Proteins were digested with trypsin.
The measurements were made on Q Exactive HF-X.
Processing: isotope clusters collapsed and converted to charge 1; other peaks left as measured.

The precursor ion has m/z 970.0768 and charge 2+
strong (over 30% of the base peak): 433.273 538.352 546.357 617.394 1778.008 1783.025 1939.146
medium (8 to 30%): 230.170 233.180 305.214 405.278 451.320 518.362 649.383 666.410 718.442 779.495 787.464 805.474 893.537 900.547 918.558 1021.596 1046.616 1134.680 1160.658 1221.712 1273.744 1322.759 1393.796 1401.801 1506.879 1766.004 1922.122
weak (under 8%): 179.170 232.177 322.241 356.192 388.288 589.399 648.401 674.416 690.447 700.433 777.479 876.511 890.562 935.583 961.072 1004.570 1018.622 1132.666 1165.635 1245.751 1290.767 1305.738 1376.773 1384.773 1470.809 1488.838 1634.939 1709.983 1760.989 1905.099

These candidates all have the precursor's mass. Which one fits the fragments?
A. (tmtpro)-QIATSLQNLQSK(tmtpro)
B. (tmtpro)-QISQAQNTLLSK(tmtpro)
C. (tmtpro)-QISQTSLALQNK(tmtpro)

A: (tmtpro)-QIATSLQNLQSK(tmtpro).

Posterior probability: 99%
Fragment ions:
- 1939.146: p
- 433.273: b1
- 538.352: y2
- 546.357: b2
- 617.394: b3
- 451.320: y1
- 666.410: y3
- 893.537: y5
- 718.442: b4
- 805.474: b5
- 1160.658: b8
- 305.214: tag ion
- 1046.616: b7
- 1273.744: b9
- 779.495: y4
- 1393.796: y10
- 918.558: b6
- 1021.596: y6
- 405.278: a1
- 1221.712: y8
- 1322.759: y9
- 900.547: b6-H2O
- 787.464: b5-H2O
- 1506.879: y11
- 518.362: a2
- 1401.801: b10
- 649.383: y3-NH3
- 1134.680: y7
- 1004.570: y6-NH3
- 1488.838: b11
- 890.562: a6
- 961.072: p-H2O(2+)
- 589.399: a3
- 876.511: y5-NH3
- 648.401: y3-H2O
- 1132.666: a8
- 700.433: b4-H2O
- 1376.773: y10-NH3
- 777.479: a5
- 1384.773: b10-NH3
- 1018.622: a7
- 1245.751: a9
- 356.192: int. LQN
- 1305.738: y9-NH3
- 690.447: a4